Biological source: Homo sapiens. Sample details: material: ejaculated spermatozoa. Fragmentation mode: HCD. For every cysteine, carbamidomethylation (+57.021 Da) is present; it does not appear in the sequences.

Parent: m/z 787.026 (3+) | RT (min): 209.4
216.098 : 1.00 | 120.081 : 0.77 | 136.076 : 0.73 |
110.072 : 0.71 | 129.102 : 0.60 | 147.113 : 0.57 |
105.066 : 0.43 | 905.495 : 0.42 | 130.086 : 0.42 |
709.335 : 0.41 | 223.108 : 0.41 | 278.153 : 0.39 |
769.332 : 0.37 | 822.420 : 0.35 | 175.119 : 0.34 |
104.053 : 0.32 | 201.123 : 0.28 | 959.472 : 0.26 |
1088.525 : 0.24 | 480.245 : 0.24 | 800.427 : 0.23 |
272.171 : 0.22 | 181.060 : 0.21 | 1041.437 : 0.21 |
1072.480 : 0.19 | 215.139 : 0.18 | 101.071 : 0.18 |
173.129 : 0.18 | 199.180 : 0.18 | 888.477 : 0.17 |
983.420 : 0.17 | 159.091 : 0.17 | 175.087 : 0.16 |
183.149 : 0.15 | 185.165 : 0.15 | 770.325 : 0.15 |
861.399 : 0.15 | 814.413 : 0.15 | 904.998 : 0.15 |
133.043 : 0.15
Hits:
  SQIDGHMSGQMVEHLMNSVMK | very strong, 99%
Modified residues: none
Formula: C96H159N29O32S4
Share of listed intensity explained: 53%
Source protein: A-kinase anchor protein 3 (AKAP3, O75969)
Position in protein: 659-679
Protein's organism: Homo sapiens
Measured neutral mass: 2358.056 Da
Peak assignments: 216.098 b2; 110.072 imm H; 129.102 y1-H2O; 147.113 y1; 130.086 y1-NH3; 709.335 y6; 278.153 y2; 769.332 b7; 822.420 y7; 104.053 imm M; 959.472 y8; 1088.525 y9; 480.245 y8^2+; 1041.437 b10; 1072.480 y19^2+; 101.071 imm Q; 983.420 b18-NH3^2+; 861.399 y15^2+